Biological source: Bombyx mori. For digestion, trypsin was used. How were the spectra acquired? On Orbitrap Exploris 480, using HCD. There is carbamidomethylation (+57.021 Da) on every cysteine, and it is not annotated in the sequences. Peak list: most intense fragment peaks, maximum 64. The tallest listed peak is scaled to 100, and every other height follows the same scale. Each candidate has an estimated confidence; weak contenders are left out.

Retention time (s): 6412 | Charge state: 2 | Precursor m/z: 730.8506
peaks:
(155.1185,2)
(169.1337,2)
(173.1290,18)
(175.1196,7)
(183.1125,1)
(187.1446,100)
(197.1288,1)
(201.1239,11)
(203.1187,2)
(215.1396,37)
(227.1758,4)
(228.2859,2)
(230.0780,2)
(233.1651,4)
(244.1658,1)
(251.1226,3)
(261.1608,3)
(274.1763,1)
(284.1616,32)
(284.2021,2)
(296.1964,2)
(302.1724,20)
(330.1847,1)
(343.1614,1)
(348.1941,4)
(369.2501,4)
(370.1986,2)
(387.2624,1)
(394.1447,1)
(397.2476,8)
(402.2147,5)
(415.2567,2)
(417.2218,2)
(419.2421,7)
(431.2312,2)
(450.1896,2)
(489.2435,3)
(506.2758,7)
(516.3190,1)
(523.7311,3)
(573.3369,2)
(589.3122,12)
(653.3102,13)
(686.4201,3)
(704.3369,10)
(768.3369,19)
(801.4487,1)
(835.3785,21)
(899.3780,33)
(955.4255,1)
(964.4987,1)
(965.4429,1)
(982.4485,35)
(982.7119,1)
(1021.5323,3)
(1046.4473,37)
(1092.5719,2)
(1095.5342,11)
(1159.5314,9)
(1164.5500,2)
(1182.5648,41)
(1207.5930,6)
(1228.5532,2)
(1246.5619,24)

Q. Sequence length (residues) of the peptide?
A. The peptide is 12 residues long.

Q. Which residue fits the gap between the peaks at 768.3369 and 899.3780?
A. The step is 131.0411; methionine (M) has residue mass 131.0405 and matches it.

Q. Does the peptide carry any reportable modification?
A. Yes, the peptide carries oxidation on M8.

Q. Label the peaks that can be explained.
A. 175.1196 is y1 +R, 419.2421 is y3 +PF, 506.2758 is y4 +S, 653.3102 is y5 +M[+15.9949], 768.3369 is y6 +D, 899.3780 is y7 +M, 450.1896 is y7 2+, 1046.4473 is y8 +F, 523.7311 is y8 2+, 1159.5314 is y9 +L, 1246.5619 is y10 +S, 215.1396 is b2 +TL, 302.1724 is b3 +S, 415.2567 is b4 +L, 955.4255 is b8, 402.2147 is y3-NH3, 489.2435 is y4-NH3, 589.3122 is y5-CH4SO, 704.3369 is y6-CH4SO, 835.3785 is y7-CH4SO, 982.4485 is y8-CH4SO, 1095.5342 is y9-CH4SO, 1182.5648 is y10-CH4SO, 1228.5532 is y10-H2O, 197.1288 is b2-H2O, 284.1616 is b3-H2O, 397.2476 is b4-H2O, 187.1446 is a2, 274.1763 is a3, 387.2624 is a4, 173.1290 is internal-LS-CO, 183.1125 is internal-LS-H2O, 201.1239 is internal-LS, 233.1651 is internal-LF-CO, 261.1608 is internal-LF, 330.1847 is internal-SLF-H2O, 348.1941 is internal-SLF, 394.1447 is internal-FMD

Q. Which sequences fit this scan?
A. TLSLFMDM[+15.9949]SPFR (very high, 99%)

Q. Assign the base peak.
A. m/z: 187.1446 | Ion: a2 | Description: the first 2 residues (TL), charge 1+, minus CO

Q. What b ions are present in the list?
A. b2, b3, b4 and b8.

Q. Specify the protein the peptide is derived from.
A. Apolipophorins (A0A8R2AHC4), residues 2943 to 2954; number of other genes with the same peptide: 2.